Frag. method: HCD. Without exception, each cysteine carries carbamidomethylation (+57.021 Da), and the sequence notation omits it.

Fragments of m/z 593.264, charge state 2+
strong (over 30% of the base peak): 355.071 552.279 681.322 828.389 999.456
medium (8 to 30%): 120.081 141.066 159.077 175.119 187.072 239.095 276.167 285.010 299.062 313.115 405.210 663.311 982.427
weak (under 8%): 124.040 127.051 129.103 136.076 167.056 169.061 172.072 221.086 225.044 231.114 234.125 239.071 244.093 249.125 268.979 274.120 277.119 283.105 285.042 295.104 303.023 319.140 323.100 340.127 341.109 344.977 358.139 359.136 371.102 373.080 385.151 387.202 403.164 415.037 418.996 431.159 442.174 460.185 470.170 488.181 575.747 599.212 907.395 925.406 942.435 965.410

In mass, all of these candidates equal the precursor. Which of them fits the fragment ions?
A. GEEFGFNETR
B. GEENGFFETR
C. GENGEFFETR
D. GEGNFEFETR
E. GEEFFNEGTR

D; GEGNFEFETR. Per candidate, the matched b and y ions number 5 for A, 6 for B, 8 for C, 11 for D and 4 for E.

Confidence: very high
Assignments: 175.12 y1; 276.17 y2; 405.21 y3; 552.28 y4; 681.32 y5; 828.39 y6; 942.44 y7; 999.46 y8; 187.07 b2; 244.09 b3; 358.14 b4; 387.20 y3-18; 663.31 y5-18; 925.41 y7-17; 982.43 y8-17; 169.06 b2-18; 340.13 b4-18; 341.11 b4-17; 488.18 b5-17; 159.08 a2; 172.07 int(GN); 249.13 int(FE-28); 277.12 int(FE); 319.14 int(GNF); 120.08 imm(F)